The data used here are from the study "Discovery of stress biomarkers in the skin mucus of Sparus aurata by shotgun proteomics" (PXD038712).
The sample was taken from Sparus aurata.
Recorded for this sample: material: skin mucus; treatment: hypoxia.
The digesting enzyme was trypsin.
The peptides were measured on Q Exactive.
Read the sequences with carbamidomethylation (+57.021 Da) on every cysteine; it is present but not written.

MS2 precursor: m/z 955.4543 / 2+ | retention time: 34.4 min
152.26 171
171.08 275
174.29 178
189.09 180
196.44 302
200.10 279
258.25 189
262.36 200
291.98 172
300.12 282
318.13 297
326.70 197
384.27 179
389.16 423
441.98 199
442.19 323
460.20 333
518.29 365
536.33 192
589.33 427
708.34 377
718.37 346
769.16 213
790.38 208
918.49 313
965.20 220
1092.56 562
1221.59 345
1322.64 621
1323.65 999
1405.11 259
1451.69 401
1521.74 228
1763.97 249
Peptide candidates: {"STEAAQTESSSLEAGGVSAK": 0.99}
Elemental formula: C76H128N22O35
Theoretical neutral mass: 1908.8912 Da
Precursor mass error: +1.5 ppm
From protein: NudC domain-containing protein 3 (NUDCD3, A0A671YM32)
Protein positions: 116-135
Measured neutral mass: 1908.894 Da
Order not fixed by the main ion series: S1-T2, S11-L12, G15-K20
Fragment assignments:
mz,ion
518.29,y6+
589.33,y7+
718.37,y8+
918.49,y10+
1092.56,y12+
1221.59,y13+
1322.64,y14+
1521.74,y16+
189.09,b2+
318.13,b3+
389.16,b4+
460.20,b5+
171.08,b2-H2O+
300.12,b3-H2O+
442.19,b5-H2O+
200.10,AQ internal
1323.65,y14+ isotope